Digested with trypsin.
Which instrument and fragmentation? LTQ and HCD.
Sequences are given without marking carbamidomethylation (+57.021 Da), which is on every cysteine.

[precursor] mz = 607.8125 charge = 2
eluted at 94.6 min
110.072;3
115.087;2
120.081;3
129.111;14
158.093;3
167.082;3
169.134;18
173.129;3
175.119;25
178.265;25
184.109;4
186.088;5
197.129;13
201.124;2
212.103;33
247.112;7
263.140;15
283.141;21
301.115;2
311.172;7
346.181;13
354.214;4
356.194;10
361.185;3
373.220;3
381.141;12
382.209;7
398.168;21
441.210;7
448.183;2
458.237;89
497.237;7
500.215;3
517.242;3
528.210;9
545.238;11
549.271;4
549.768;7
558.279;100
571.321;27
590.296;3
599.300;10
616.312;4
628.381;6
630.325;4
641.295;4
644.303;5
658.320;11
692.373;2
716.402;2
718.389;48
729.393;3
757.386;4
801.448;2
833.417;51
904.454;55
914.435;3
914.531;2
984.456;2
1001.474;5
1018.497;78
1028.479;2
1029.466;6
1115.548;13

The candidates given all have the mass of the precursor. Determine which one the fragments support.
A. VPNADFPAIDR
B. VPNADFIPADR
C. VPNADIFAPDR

Select B (VPNADFIPADR).

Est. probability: 99%
Ions assigned:
120.08	immonium F
158.09	y1-17
169.13	a2
175.12	y1
184.11	internal PN-28
186.09	internal NA
197.13	b2
212.10	internal PN
283.14	internal PNA
301.12	internal NAD
311.17	b3
354.21	a4
361.19	y3
382.21	b4
398.17	internal PNAD
441.21	y4-17
448.18	internal NADF
458.24	y4
497.24	b5
545.24	internal PNADF
549.27	y10-18^2
549.77	y10-17^2
558.28	y10^2
571.32	y5
599.30	precursor-17^2
616.31	a6
644.30	b6
658.32	internal PNADFI
718.39	y6
729.39	a7
757.39	b7
833.42	y7
904.45	y8
1001.47	y9-17
1018.50	y9
1115.55	y10